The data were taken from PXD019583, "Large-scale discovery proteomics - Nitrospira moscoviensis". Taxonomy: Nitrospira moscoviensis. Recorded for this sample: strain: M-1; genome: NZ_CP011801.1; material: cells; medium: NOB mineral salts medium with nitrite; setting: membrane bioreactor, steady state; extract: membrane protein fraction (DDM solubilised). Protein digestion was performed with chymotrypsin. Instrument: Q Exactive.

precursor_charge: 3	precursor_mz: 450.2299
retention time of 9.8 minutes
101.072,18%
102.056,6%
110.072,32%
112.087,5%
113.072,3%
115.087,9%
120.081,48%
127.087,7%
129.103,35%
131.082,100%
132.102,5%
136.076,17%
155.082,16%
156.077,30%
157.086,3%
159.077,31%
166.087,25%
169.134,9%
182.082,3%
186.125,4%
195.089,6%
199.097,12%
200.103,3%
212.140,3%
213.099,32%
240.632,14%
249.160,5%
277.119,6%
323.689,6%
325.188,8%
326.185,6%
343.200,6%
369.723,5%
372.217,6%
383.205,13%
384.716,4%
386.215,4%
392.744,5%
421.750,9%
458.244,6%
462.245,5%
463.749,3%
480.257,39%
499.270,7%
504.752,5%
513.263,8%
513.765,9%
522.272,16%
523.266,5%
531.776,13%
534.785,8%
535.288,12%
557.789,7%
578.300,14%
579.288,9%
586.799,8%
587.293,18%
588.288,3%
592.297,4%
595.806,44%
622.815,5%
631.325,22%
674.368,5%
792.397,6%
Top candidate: SAQNRNVRQEF
Reliability: 99%
Mods: none | Precursor error: +2.6 ppm | Cleavages seen: 7 of 10 | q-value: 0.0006 | Taxon: Nitrospira moscoviensis | Precursor neutral mass: 1347.668 Da
What each peak is:
| m/z | ion |
|---|---|
| 101.07 | Q immonium |
| 102.06 | E immonium |
| 112.09 | R-NH3 immonium |
| 120.08 | F immonium |
| 131.08 | a(2) |
| 159.08 | b(2) |
| 166.09 | y(1) |
| 200.10 | internal-AQ |
| 277.12 | y(2)-H2O |
| 463.75 | b(8) 2+ |
| 523.27 | y(8)-NH3 2+ |
| 531.78 | y(8) 2+ |
| 579.29 | y(4) |
| 586.80 | y(9)-H2O 2+ |
| 587.29 | y(9)-NH3 2+ |
| 592.30 | b(10) 2+ |
| 595.81 | y(9) 2+ |
| 622.82 | y(10)-NH3 2+ |
| 631.33 | y(10) 2+ |
| 792.40 | y(6) |